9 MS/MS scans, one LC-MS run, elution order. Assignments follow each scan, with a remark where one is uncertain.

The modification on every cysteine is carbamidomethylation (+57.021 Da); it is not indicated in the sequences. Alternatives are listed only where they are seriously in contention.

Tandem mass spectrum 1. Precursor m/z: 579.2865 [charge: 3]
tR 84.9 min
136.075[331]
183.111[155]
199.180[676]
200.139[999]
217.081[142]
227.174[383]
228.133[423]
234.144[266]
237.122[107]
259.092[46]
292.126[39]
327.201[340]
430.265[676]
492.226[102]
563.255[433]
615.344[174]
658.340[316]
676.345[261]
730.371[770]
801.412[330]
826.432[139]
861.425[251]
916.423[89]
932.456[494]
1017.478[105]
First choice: NLVTYQTDAN[Deamidated]GQPVSK
Confidence: very high
Monoisotopic mass: 1734.8424 Da; Precursor mass error: -2.7 ppm; Bonds covered: 8 of 15; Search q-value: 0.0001; Species: Pseudomonas putida
Annotation: a2 = 200.139, y7 = 730.371, y4 = 430.265, b2 = 228.133, b3 = 327.201, Y immonium = 136.075, y8 = 801.412, y2 = 234.144, y6 = 615.344, TD internal = 217.081, y10 = 1017.478, YQ internal = 292.126

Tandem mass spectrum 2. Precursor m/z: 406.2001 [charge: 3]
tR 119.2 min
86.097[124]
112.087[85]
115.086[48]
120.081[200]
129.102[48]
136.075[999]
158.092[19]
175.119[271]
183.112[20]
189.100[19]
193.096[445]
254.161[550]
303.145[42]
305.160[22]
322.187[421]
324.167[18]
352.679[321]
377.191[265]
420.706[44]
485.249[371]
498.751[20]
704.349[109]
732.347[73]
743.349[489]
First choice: GYRPQ[Ammonia-loss]FYFR
Confidence: moderate
Annotation: Y immonium = 136.075, RP internal = 254.161, y5 = 743.349, a2 = 193.096, y2 = 322.187, y3 = 485.249, y1 = 175.119, b3 = 377.191, F immonium = 120.081, a6 = 704.349, R-17 immonium = 112.087, b6 = 732.347, y6^2 = 420.706, y2-17 = 305.160, y7^2 = 498.751, b3^2 = 189.100, y1-17 = 158.092

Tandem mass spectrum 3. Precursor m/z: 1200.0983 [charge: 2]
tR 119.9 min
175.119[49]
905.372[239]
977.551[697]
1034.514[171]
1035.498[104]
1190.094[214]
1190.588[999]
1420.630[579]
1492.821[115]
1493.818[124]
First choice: SLESGRCDVLTSDKSQLFAQR at M+2
Confidence: low
Annotation: parent-17^2 = 1190.588, y8 = 977.551, b13 = 1420.630, b8 = 905.372, parent-18^2 = 1190.094, y18^2 = 1034.514, y13 13C = 1493.818, y13 = 1492.821, y1 = 175.119

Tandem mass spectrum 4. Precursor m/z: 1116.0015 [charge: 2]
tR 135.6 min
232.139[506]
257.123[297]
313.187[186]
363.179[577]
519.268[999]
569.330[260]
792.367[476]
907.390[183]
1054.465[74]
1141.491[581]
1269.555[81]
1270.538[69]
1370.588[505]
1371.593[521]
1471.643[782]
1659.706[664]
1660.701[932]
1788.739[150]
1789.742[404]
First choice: ALQQEGMTTQSFDSADGVMGR at M+2
Confidence: very high
Monoisotopic mass: 2227.9838 Da; Bonds covered: 13 of 20; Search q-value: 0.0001; Species: Pseudomonas putida
Annotation: y5 = 519.268, y16 13C = 1660.701, y14 = 1471.643, y16 = 1659.706, y11 = 1141.491, y3 = 363.179, y13 13C = 1371.593, y2 = 232.139, y13 = 1370.588, y8 = 792.367, y17 13C = 1789.742, QQ internal = 257.123, b3 = 313.187, y9 = 907.390, y17 = 1788.739, y12 = 1269.555, y10 = 1054.465

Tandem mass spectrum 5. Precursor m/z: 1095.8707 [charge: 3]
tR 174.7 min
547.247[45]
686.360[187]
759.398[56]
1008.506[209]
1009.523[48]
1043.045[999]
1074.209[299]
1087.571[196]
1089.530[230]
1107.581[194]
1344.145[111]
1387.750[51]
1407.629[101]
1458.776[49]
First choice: KVEISESGDSSFIKGDQM[Oxidation]ELTQVLVENER at M+2
Confidence: low
Annotation: parent-17^3 = 1089.530, y9 = 1087.571, b6 = 686.360, y6 = 759.398, y17^2 = 1009.523, y4 = 547.247

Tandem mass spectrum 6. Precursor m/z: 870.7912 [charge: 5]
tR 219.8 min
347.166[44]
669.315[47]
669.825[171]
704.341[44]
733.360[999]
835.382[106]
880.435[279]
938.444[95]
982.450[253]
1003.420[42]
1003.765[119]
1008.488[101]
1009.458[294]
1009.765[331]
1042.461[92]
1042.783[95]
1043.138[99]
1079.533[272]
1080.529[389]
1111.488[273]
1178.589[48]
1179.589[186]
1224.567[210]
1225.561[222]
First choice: HNFDGGHAVFELADGGHHDHMVNVDTSEVIEFMDAEIEK at M+1
Confidence: low
Annotation: y9 = 1111.488, y8 = 982.450, y10 13C = 1225.561, y10 = 1224.567, y7 = 835.382, b29^3 = 1042.461, y6 = 704.341

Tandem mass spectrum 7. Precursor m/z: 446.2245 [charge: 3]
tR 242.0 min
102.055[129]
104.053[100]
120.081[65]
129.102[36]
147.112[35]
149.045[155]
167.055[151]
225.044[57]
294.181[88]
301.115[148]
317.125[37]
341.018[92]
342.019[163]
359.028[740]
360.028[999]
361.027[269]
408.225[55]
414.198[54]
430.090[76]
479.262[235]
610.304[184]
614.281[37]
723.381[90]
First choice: N[Deamidated]GGAIAELMANFK
Confidence: high
Monoisotopic mass: 1335.6493 Da; Precursor mass error: +1.8 ppm; Bonds covered: 8 of 12; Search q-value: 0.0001; Species: Pseudomonas putida
Annotation: y4 = 479.262, y5 = 610.304, b4 = 301.115, E immonium = 102.055, M immonium = 104.053, y6 = 723.381, y2 = 294.181, F immonium = 120.081, y3 = 408.225, b5 = 414.198, b7 = 614.281, y1-18 = 129.102, y1 = 147.112

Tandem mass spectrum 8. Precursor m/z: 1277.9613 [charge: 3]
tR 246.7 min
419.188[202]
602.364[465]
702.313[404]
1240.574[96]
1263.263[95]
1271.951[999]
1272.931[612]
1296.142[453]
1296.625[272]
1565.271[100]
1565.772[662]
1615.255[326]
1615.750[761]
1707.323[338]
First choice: MMRPGEPPTKDAAETLFNNLFFSAERYDLSAVGR at M+1
Confidence: low
Annotation: parent-17^3 = 1271.951, b28^2 13C = 1615.750, y28^2 13C = 1565.772, y6 = 602.364, y23^2 = 1296.142, b6 = 702.313, b28^2 = 1615.255, b3 = 419.188, y28^2 = 1565.271, b11 = 1240.574

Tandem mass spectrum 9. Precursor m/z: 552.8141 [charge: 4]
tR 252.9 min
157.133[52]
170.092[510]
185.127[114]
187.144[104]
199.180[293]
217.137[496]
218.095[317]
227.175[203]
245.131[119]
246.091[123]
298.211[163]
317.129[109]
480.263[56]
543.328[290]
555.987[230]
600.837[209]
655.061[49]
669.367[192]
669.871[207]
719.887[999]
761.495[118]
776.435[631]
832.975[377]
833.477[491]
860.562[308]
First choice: NMALILITHDLAVVAETARR at M+1
Confidence: high
Monoisotopic mass: 2206.2256 Da; Bonds covered: 8 of 19; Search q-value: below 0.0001; Species: Pseudomonas putida
Annotation: y13^2 = 719.887, y14^2 = 776.435, y15^2 13C = 833.477, y15^2 = 832.975, a2 = 218.095, LI-28 internal = 199.180, y10^2 = 543.328, y11^2 = 600.837, y12^2 13C = 669.871, LI internal = 227.175, y12^2 = 669.367, ALI internal = 298.211, b2 = 246.091, AL internal = 185.127, b3 = 317.129, y13^3 = 480.263, AL-28 internal = 157.133

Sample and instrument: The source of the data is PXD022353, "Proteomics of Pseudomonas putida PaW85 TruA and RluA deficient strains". This sample is of Pseudomonas putida KT2440 origin. Conditions of this sample: strain: PaW85 (KT2440 isogenic); material: whole cells; genotype: wild type; medium: M9 glucose + casamino acids; time: mid-log phase. Protease: trypsin. Acquisition was done on LTQ Orbitrap XL.